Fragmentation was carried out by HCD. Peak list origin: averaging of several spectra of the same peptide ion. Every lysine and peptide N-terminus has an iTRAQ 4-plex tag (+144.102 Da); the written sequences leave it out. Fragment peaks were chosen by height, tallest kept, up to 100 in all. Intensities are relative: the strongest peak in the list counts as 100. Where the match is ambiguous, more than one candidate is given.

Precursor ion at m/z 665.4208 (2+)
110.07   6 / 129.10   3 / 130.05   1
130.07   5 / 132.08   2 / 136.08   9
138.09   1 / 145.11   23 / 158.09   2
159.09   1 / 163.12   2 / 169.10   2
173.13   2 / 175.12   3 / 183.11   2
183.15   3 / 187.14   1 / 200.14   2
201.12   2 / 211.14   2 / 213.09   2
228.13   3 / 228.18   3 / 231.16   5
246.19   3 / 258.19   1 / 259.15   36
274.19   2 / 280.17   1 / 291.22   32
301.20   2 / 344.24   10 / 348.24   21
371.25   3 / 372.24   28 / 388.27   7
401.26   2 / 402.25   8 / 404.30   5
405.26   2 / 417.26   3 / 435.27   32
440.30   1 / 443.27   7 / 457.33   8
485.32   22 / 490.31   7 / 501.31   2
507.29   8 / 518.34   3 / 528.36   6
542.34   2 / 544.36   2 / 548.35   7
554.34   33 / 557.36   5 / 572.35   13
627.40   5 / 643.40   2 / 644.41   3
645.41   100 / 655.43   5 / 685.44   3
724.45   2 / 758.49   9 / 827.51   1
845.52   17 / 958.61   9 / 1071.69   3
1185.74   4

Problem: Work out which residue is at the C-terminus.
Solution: K (lysine).

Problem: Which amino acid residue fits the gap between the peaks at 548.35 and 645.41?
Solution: The gap comes to 97.06. The residue that fits is proline (P), residue mass 97.05.

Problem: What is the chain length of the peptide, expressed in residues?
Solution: 10 residues in total.

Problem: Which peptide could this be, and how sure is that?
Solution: NILSLPLSGK
Confidence: almost certain, 99%

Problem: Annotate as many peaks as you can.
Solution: y_5 = 645.41, b_1 = 259.15, b_4-H2O = 554.34, y_1 = 291.22, y_3 = 435.27, b_2 = 372.24, whole tag = 145.11, b_3 = 485.32, y_2 = 348.24, y_7 = 845.52, b_4 = 572.35, a_2 = 344.24, y_6 = 758.49, y_8 = 958.61, a_3 = 457.33, y_4 = 548.35, a_1 = 231.16, y_5-H2O = 627.40, int(LP-CO) = 183.15, b_5 = 685.44, y_3-H2O = 417.26, y_9 = 1071.69, a_4 = 544.36, y_1-NH3 = 274.19, int(LP) = 211.14, int(LS) = 201.12, int(LS-CO) = 173.13, int(LS-H2O) = 183.11, y_7-H2O = 827.51